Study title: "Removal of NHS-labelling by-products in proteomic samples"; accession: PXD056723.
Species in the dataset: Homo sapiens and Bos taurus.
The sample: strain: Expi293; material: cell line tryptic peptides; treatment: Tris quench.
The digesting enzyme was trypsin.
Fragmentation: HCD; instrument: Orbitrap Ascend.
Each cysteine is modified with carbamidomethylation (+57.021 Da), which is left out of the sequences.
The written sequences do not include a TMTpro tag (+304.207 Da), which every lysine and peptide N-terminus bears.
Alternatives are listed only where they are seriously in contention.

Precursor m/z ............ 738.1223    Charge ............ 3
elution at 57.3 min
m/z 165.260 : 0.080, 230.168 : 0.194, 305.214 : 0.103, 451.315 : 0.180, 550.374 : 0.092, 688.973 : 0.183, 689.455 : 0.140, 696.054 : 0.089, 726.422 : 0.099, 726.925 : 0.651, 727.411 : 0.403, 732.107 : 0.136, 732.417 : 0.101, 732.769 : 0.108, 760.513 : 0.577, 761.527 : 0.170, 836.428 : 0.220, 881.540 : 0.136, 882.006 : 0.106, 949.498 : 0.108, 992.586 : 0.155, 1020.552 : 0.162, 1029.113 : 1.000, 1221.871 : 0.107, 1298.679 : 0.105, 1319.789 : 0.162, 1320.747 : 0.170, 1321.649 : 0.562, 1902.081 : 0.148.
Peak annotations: 305.214: cleaved tag | 451.315: y(1) | 550.374: y(2) | 688.973: y(7)^2+ | 726.925: b(8)^2+ | 732.107: precursor-18^3+ | 760.513: y(4) | 836.428: b(5) | 881.540: b(11)^2+ | 949.498: b(6) | 1020.552: b(7)
Plausible peptides: {"TSEVDLAKPLVK": "fairly high"}
PTMs: only the fixed ones
Formula: C82[13C]21H177N17[15N]6O28
Monoisotopic mass: 2211.3660 Da
Precursor mass error: -9.5 ppm
Backbone bonds with an ion: 6 of 11
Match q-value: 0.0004
Residues whose order the peaks leave open: T1-D5, P9-L10